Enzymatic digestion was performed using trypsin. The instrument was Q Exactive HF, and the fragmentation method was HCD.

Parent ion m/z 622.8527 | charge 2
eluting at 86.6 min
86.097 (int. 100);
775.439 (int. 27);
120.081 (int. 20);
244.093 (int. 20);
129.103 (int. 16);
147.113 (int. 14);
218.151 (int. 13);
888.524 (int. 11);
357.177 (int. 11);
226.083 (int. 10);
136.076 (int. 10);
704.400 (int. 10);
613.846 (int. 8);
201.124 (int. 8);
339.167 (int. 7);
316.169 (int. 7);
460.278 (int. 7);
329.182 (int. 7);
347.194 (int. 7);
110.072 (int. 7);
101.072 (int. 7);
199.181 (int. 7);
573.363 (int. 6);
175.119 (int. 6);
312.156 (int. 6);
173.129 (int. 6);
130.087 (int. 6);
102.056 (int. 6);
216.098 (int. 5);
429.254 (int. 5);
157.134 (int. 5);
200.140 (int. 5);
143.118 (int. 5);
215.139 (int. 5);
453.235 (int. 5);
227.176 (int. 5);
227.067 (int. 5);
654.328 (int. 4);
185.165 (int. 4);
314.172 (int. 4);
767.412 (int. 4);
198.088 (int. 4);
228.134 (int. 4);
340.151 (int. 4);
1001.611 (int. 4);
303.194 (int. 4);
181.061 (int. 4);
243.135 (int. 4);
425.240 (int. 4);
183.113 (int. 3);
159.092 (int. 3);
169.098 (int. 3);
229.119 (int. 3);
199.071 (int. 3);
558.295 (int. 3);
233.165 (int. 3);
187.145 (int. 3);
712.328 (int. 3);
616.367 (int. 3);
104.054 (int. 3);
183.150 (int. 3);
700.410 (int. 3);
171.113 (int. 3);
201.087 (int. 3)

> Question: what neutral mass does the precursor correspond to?
1243.691 Da, i.e. (m/z − 1.00728) × 2.

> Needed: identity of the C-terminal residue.
That is lysine (K).

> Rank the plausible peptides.
QDIIAMLLEAK
Assignment confidence: very strong

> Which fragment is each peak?
86.097	L/I immonium
101.072	a1
102.056	E immonium
104.054	M immonium
129.103	y1-H2O
130.087	y1-NH3
147.113	y1
199.181	int II-CO
200.140	y2-H2O
201.087	int EA
201.124	y2-NH3
215.139	int LE-CO
216.098	a2
218.151	y2
226.083	b2-H2O
227.067	b2-NH3
227.176	int II
229.119	int DI
243.135	int LE
244.093	b2
314.172	int LEA
316.169	int IAM
329.182	a3
339.167	b3-H2O
340.151	b3-NH3
347.194	y3
357.177	b3
429.254	int IIAM
453.235	b4-NH3
460.278	y4
573.363	y5
613.846	prec-H2O(2+)
654.328	b6-H2O
704.400	y6
767.412	b7-H2O
775.439	y7
888.524	y8
1001.611	y9

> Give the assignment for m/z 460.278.
m/z 460.278 is y4: the last 4 residues (LEAK), charge 1+.

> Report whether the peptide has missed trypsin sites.
Zero missed sites.